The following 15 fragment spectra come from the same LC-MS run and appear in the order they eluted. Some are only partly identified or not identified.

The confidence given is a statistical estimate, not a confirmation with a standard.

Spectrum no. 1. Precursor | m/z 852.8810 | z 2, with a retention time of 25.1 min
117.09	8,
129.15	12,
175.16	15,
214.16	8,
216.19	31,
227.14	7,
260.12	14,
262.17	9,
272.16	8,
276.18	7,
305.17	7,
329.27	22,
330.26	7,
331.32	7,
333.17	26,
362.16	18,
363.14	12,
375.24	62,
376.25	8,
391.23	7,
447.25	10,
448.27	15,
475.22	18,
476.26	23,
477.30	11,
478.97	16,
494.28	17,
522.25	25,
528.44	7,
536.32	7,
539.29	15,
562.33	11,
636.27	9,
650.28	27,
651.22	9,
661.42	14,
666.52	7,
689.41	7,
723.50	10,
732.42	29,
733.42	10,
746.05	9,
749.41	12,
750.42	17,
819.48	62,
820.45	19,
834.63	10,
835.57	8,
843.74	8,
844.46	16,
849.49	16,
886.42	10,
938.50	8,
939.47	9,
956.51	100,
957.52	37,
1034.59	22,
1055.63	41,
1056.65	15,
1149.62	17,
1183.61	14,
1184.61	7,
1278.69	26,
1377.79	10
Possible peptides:
* [+57.0215]-SDDFQVHSAVNDASR, likely
Peak identities:
175.16	y1
262.17	y2
333.17	y3
448.27	y4
562.33	y5
661.42	y6
732.42	y7
819.48	y8
956.51	y9
478.97	y9^2
1055.63	y10
528.44	y10^2
1183.61	y11
723.50	y13^2
260.12	b2
375.24	b3
522.25	b4
650.28	b5
749.41	b6
886.42	b7
938.50	y9-18
939.47	y9-17
117.09	a1
494.28	a4
843.74	precursor-18^2
376.25	b3+i
651.22	b5+i
733.42	y7+i
820.45	y8+i
957.52	y9+i
1056.65	y10+i
1184.61	y11+i

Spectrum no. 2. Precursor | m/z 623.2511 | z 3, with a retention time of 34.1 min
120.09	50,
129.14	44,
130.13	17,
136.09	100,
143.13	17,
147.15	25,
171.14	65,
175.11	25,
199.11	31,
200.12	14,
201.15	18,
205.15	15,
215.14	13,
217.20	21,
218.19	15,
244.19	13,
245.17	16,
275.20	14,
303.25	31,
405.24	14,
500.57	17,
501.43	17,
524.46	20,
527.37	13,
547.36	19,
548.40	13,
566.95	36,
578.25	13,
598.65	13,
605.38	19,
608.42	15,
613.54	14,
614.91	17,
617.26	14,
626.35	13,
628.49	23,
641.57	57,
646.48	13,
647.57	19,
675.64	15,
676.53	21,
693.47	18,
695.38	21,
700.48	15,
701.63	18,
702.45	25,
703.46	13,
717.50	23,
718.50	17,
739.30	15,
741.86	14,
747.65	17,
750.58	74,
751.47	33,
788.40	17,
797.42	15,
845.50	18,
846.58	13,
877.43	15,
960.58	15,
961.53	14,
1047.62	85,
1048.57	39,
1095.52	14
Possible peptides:
* FGYPFC[+57.0215]NQC[+57.0215]DC[+57.0215]DKR isolated at M+1, near certain
Bonds covered: 8 of 13 | Protein: Laminin subunit alpha-1 (A0A913YU16) | Protein's organism: Exaiptasia diaphana
Peak identities:
175.11	y1
303.25	y2
578.25	y4
1095.52	y8
628.49	y9^2
701.63	y10^2
750.58	y11^2
205.15	b2
693.47	y5 or y10-17^2
617.26	precursor-18^3
120.09	F immonium
136.09	Y immonium

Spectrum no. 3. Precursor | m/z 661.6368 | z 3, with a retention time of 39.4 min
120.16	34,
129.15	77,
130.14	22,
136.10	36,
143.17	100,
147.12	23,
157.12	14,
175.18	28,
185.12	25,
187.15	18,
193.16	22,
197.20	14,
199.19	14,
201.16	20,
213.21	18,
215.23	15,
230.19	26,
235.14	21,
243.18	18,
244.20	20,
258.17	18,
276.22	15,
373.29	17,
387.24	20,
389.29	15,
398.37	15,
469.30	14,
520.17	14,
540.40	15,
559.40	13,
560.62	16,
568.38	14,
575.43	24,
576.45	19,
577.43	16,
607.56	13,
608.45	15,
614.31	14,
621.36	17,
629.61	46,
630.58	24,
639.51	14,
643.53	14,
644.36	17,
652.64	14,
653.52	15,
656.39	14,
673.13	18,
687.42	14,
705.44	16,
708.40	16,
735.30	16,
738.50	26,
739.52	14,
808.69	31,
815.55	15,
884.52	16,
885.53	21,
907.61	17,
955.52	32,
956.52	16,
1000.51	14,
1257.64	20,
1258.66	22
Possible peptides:
* [+57.0215]-ISM[+15.9949]YASPC[+57.0215]DFYSVNKK, likely
Peak identities:
147.12	y1
389.29	y3
575.43	y5
738.50	y6
885.53	y7
1000.51	y8
1257.64	y10
629.61	y10^2
673.13	y11^2
258.17	b2
568.38	b4
129.15	y1-18
387.24	b3-18
621.36	b5-18
614.31	b10-18^2
143.17	a1
230.19	a2
708.40	y12^2 or b6-18
120.16	F immonium
136.10	Y immonium
739.52	y6+i

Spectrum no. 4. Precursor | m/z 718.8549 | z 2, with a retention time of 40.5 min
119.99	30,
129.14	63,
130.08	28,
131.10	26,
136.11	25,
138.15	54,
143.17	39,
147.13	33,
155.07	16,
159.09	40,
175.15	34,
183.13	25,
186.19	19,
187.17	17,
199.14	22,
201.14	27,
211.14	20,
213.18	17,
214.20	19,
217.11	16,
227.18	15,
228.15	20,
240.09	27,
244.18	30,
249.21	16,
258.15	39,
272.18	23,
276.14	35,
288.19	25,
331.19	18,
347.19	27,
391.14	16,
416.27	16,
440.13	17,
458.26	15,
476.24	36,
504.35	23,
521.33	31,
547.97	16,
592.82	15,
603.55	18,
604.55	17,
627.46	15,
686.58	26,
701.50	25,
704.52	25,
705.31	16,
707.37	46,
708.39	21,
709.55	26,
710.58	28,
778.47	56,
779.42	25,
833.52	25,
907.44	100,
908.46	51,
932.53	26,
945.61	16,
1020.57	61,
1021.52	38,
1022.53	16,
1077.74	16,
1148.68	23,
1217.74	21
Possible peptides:
* AM[+15.9949]GDLVEEVTVEK isolated at M+1, near certain
Bonds covered: 7 of 12 | Protein: Tropomyosin (A0A913X8Z2) | Protein's organism: Exaiptasia diaphana
Peak identities:
147.13	y1
476.24	y4
704.52	y6
833.52	y7
932.53	y8
1217.74	y11
391.14	b4
504.35	b5
129.14	y1-18
458.26	y4-18
201.14	b2-18
258.15	b3-18
276.14	y2 or b3
709.55	precursor-18^2

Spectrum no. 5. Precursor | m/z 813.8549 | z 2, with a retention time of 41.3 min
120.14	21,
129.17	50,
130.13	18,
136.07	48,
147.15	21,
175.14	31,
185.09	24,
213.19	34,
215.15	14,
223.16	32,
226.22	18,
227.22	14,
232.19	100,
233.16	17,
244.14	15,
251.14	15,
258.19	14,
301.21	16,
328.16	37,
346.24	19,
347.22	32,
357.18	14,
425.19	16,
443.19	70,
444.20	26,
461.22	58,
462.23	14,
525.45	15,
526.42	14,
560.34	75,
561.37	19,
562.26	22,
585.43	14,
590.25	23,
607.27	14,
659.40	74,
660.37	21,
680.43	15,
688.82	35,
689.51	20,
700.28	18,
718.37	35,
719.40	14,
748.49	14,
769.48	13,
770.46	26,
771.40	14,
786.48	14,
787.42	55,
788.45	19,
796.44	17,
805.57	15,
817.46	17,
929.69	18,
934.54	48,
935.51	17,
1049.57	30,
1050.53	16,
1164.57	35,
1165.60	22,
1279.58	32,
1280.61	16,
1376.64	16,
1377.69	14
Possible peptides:
* YSPDDDFQVVNN[+0.9840]GR, very likely
* YSPDDDFQVVN[+0.9840]NGR, long shot
Bonds covered: 12 of 13
Peak identities (first sequence):
175.14	y1
232.19	y2
347.22	y3
461.22	y4
560.34	y5
659.40	y6
787.42	y7
934.54	y8
1049.57	y9
525.45	y9^2
1164.57	y10
1279.58	y11
1376.64	y12
688.82	y12^2
251.14	b2
1280.61	b11
215.15	y2-17
443.19	y4-18
769.48	y7-18
770.46	y7-17
223.16	a2
120.14	F immonium
462.23	y4+i
561.37	y5+i
660.37	y6+i
771.40	y7-17+i
788.45	y7+i
935.51	y8+i
1050.53	y9+i
1165.60	y10+i
1377.69	y12+i

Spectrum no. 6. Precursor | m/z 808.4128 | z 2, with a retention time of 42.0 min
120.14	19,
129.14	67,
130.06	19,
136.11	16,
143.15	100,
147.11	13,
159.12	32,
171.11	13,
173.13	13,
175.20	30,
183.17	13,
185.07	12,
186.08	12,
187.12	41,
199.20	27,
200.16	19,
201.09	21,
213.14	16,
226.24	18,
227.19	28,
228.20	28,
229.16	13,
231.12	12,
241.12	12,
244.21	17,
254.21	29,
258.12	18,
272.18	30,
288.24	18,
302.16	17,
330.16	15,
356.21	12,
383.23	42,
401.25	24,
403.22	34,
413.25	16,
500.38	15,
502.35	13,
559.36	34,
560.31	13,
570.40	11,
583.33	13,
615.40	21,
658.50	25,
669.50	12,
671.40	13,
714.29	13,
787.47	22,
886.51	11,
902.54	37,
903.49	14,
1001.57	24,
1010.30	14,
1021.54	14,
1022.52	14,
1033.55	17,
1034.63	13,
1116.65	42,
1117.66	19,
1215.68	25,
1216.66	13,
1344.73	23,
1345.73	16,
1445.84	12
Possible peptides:
* [+57.0215]-LTEVDVDEVGVGGAAK, very likely
Bonds covered: 12 of 15 | Protein: EF-hand domain-containing protein (A0A913XUA2) | Protein's organism: Exaiptasia diaphana
Peak identities:
147.11	y1
403.22	y5
502.35	y6
559.36	y7
658.50	y8
787.47	y9
902.54	y10
1001.57	y11
1116.65	y12
1215.68	y13
1344.73	y14
1445.84	y15
171.11	b1
272.18	b2
401.25	b3
500.38	b4
615.40	b5
714.29	b6
129.14	y1-18
254.21	b2-18
383.23	b3-18
143.15	a1
244.21	a2
560.31	y7+i
903.49	y10+i
1117.66	y12+i
1216.66	y13+i
1345.73	y14+i

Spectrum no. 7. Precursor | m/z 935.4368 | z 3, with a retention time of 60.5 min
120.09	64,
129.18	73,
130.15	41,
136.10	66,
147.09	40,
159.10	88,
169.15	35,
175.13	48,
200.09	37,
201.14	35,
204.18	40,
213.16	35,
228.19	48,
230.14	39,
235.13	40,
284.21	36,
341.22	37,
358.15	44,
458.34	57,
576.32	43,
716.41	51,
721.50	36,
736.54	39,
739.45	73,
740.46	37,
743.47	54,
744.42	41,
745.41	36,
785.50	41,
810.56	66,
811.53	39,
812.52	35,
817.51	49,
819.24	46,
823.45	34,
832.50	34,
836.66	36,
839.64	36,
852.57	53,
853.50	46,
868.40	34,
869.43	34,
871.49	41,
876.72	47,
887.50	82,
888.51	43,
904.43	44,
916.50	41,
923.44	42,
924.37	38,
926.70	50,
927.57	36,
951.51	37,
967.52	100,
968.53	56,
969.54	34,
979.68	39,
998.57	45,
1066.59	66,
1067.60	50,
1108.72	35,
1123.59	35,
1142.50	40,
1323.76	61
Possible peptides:
* NDQPTNDVASVDWIAYQGSPNGAVTGK, very likely
Bonds covered: 8 of 26
Peak identities:
147.09	y1
204.18	y2
743.47	y8
887.50	y10
832.50	y16^2
230.14	b2
358.15	b3
785.50	b7
136.10	Y immonium
159.10	W immonium
888.51	y10+i

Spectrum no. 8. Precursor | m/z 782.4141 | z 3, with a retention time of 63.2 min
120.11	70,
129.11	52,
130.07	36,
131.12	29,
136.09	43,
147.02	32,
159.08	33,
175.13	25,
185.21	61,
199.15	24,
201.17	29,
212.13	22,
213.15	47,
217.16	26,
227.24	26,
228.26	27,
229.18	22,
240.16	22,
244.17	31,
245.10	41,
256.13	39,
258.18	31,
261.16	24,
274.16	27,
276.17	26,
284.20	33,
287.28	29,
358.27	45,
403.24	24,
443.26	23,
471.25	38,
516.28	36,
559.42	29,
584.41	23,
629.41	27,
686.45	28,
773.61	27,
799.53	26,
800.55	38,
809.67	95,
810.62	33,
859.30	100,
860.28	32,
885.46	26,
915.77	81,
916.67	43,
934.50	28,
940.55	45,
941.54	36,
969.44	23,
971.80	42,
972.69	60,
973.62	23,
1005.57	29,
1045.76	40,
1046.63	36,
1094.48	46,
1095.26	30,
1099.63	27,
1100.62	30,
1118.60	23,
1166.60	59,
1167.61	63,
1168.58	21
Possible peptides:
* [+57.0215]-TPFLLVGTQVDLRDDAGTLEK, very likely
Bonds covered: 10 of 20 | Protein: Cell division control protein 42 homolog (A0A913Y9T7) | Protein's organism: Exaiptasia diaphana
Peak identities:
147.02	y1
276.17	y2
274.16	y5^2
559.42	y10^2
809.67	y15^2
859.30	y16^2
915.77	y17^2
971.80	y18^2
1045.76	y19^2
1094.48	y20^2
159.08	b1
256.13	b2
403.24	b3
516.28	b4
629.41	b5
129.11	y1-18
228.26	a2
120.11	F immonium

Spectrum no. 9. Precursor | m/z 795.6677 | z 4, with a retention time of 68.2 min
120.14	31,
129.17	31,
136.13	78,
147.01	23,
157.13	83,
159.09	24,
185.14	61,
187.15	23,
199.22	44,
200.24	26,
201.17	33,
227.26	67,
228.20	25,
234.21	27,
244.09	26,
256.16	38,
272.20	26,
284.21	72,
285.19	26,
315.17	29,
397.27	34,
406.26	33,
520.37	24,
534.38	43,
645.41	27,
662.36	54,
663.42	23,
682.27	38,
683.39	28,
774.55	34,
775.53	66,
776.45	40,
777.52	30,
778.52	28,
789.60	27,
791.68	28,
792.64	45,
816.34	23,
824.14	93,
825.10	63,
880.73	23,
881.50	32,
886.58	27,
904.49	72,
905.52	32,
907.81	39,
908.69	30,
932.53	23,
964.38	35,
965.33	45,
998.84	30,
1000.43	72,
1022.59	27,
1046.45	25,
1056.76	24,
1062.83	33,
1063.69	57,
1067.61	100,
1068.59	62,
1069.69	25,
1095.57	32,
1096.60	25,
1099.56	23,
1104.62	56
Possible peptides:
* ALAENIASLKSEKESLENALYELQQTASK isolated at M+1, near certain
Bonds covered: 14 of 28 | Protein: Rootletin-like coiled-coil domain-containing protein (A0A913X998) | Protein's organism: Exaiptasia diaphana
Peak identities:
147.01	y1
234.21	y2
406.26	y4
534.38	y5
662.36	y6
775.53	y7
904.49	y8
1067.61	y9
932.53	y25^3
998.84	y27^3
185.14	b2
256.16	b3
907.81	b17^2
964.38	b18^2
1000.43	b19^2
1056.76	b20^2
129.17	y1-18
157.13	a2
645.41	y6-17 or y17-18^3
136.13	Y immonium
663.42	y6+i
776.45	y7+i
905.52	y8+i
1068.59	y9+i

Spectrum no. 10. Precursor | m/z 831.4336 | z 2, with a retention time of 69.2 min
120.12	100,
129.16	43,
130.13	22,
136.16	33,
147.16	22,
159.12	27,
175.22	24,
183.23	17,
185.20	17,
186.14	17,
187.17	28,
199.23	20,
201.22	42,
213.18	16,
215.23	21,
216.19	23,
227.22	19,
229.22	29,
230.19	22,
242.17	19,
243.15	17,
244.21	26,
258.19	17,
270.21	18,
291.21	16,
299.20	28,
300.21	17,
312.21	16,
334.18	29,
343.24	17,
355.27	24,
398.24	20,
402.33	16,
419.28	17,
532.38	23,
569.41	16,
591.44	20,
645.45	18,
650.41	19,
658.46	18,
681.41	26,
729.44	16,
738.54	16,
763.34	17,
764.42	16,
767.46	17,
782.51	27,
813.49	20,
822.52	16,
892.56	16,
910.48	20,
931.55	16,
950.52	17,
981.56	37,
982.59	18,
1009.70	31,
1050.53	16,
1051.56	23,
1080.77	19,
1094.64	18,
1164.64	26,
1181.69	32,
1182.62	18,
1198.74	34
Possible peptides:
* AN[+0.9840]FFSLAQHLIQGSK, near certain
Bonds covered: 12 of 14 | Protein: NADH-ubiquinone oxidoreductase 75 kDa subunit, mitochondrial (A0A913Y037) | Protein's organism: Exaiptasia diaphana
Peak identities:
147.16	y1
291.21	y3
419.28	y4
532.38	y5
645.45	y6
782.51	y7
910.48	y8
981.56	y9
1094.64	y10
1181.69	y11
591.44	y11^2
738.54	y13^2
187.17	b2
334.18	b3
681.41	b6
129.16	y1-18
216.19	y2-18
892.56	y8-18
1164.64	y11-17
159.12	a2
822.52	precursor-18^2
120.12	F immonium
982.59	y9+i
1182.62	y11+i

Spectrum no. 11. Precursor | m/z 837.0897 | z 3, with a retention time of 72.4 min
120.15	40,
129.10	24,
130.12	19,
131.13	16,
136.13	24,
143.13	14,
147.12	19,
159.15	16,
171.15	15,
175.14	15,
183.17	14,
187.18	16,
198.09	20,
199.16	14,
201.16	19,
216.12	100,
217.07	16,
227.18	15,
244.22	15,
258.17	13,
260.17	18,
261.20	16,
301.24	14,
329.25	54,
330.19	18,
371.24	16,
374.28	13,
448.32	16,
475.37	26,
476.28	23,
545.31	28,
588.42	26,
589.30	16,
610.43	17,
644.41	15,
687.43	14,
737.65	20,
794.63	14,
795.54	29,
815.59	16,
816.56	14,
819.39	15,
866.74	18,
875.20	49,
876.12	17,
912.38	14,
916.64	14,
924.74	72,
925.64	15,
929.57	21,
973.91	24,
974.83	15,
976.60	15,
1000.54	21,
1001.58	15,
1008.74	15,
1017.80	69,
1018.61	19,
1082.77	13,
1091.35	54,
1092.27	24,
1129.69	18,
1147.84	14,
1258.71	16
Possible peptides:
* [+57.0215]-TGLFSVVC[+57.0215]DSQEEANKVLSQIK, very likely
Bonds covered: 18 of 21 | Protein: Aspartate aminotransferase, mitochondrial (A0A913X1C6) | Protein's organism: Exaiptasia diaphana
Peak identities:
147.12	y1
260.17	y2
475.37	y4
588.42	y5
687.43	y6
815.59	y7
929.57	y8
1000.54	y9
1129.69	y10
1258.71	y11
737.65	y13^2
875.20	y15^2
924.74	y16^2
973.91	y17^2
1017.80	y18^2
1091.35	y19^2
1147.84	y20^2
159.15	b1
216.12	b2
329.25	b3
129.10	y1-18
371.24	y3-17
198.09	b2-18
545.31	b5-18
301.24	a3
448.32	a4
120.15	F immonium
1001.58	y9+i

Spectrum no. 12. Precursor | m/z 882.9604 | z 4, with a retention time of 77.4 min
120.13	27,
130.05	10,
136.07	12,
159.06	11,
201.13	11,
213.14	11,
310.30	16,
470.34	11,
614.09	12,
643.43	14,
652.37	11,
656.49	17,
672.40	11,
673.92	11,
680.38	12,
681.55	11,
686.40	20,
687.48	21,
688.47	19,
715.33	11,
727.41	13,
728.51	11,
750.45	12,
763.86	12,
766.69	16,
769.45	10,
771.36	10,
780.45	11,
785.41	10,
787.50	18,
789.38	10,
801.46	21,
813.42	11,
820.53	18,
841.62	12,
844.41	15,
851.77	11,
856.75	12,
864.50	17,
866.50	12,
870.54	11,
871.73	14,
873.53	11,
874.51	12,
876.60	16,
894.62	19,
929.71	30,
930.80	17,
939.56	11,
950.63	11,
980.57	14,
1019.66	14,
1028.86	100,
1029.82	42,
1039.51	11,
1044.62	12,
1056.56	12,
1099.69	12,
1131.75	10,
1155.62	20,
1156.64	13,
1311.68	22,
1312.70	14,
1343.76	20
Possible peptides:
* DKLLQDMPDVFAVPTAFGGTLPDGIKNPLNTSR isolated at M+1, near certain
Bonds covered: 12 of 32 | Protein: Tight junction protein ZO-1-like (A0A913X555) | Protein's organism: Exaiptasia diaphana
Peak identities:
687.48	y6
801.46	y7
1099.69	y10
1311.68	y12
656.49	y12^2
820.53	y16^2
1028.86	y20^2
686.40	y20^3
470.34	b4
844.41	b7
1056.56	b9
1155.62	b10
785.41	b14^2
871.73	b16^2
1039.51	b9-17
929.71	y18^2 or y8
120.13	F immonium
1156.64	b10+i
1312.70	y12+i

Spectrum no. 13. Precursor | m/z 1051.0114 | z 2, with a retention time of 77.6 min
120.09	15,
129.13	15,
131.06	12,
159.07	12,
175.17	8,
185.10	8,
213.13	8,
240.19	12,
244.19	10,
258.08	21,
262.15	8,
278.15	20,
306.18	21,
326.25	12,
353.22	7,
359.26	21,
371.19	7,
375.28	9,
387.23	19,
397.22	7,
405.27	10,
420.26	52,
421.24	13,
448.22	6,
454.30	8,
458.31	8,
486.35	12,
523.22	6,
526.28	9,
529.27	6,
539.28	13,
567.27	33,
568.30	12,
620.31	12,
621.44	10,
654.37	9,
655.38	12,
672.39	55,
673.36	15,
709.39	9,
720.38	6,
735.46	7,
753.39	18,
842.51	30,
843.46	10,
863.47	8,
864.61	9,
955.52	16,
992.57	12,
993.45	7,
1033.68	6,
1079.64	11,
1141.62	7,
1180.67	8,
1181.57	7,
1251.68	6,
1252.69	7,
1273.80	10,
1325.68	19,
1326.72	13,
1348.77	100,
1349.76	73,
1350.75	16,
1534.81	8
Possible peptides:
* [+57.0215]-TFNFWPATSSANVFDLAR, likely
Peak identities:
175.17	y1
359.26	y3
720.38	y6
992.57	y9
1079.64	y10
1180.67	y11
1251.68	y12
1348.77	y13
1534.81	y14
306.18	b2
420.26	b3
567.27	b4
753.39	b5
735.46	b5-18
131.06	a1
278.15	a2
539.28	a4
120.09	F immonium
421.24	b3+i
568.30	b4+i
993.45	y9+i
1181.57	y11+i
1349.76	y13+i

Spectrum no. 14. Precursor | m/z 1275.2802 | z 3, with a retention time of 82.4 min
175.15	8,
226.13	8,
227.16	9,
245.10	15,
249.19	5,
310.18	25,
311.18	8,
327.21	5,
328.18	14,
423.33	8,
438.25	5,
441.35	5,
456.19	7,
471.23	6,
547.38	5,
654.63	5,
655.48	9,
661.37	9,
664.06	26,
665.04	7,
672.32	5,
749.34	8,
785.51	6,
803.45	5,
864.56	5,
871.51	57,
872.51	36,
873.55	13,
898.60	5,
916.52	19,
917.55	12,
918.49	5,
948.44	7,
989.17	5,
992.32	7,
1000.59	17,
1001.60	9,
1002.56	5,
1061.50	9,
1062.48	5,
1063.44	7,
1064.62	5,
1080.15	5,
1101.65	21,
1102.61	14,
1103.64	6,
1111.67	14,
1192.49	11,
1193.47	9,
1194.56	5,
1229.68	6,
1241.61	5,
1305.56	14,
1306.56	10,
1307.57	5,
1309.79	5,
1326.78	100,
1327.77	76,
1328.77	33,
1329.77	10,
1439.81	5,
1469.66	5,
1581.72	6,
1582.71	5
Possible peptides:
* IYPM[+15.9949]PEYDGGEAELPETLFTNLPQTEPINC[+57.0215]LVR isolated at M+1, very likely
Bonds covered: 10 of 32 | Protein: C2 domain-containing protein (A0A913YG55) | Protein's organism: Exaiptasia diaphana
Peak identities:
175.15	y1
547.38	y4
661.37	y5
871.51	y7
1000.59	y8
1101.65	y9
1229.68	y10
1326.78	y11
664.06	y11^2
1439.81	y12
1581.72	b14
1192.49	b21^2
1309.79	y11-17
249.19	a2
872.51	y7+i
1001.60	y8+i
1102.61	y9+i
1327.77	y11+i
1582.71	b14+i

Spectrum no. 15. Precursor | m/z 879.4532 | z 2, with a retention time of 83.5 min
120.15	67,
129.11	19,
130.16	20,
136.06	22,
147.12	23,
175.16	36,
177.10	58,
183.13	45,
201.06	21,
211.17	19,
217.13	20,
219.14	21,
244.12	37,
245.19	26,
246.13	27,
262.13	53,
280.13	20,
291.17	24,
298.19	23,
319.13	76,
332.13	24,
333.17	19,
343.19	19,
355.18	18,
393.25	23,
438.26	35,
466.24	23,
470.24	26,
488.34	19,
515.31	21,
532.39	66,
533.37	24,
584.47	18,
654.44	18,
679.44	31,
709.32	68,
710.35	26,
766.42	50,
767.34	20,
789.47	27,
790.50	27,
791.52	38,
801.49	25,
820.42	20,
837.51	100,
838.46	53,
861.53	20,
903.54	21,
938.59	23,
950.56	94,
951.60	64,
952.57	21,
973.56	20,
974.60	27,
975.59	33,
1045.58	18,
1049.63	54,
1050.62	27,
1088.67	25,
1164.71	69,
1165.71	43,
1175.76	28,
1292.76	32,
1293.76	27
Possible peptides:
* [+57.0215]-FGGFQDVIASFPLFR, toss-up
Peak identities:
175.16	y1
532.39	y4
679.44	y5
766.42	y6
837.51	y7
950.56	y8
1049.63	y9
1164.71	y10
1292.76	y11
262.13	b2
319.13	b3
466.24	b4
709.32	b6
515.31	y4-17
820.42	y7-17
244.12	b2-18
903.54	b8-18
974.60	b9-18
177.10	a1
291.17	a3
438.26	a4
120.15	F immonium
533.37	y4+i
710.35	b6+i
767.34	y6+i
838.46	y7+i
951.60	y8+i
1050.62	y9+i
1165.71	y10+i
1293.76	y11+i

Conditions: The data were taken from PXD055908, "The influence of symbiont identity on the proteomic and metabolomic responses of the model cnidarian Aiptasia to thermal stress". Taxon: Exaiptasia diaphana. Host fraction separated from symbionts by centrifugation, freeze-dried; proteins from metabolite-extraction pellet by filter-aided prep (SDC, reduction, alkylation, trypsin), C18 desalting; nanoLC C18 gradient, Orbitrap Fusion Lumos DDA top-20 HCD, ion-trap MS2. The sample: material: host tissue fraction (symbionts removed). For digestion, trypsin was used. Fragmentation was carried out by HCD, with Orbitrap Fusion Lumos as the instrument. Fragment tolerance: 0.5 m/z.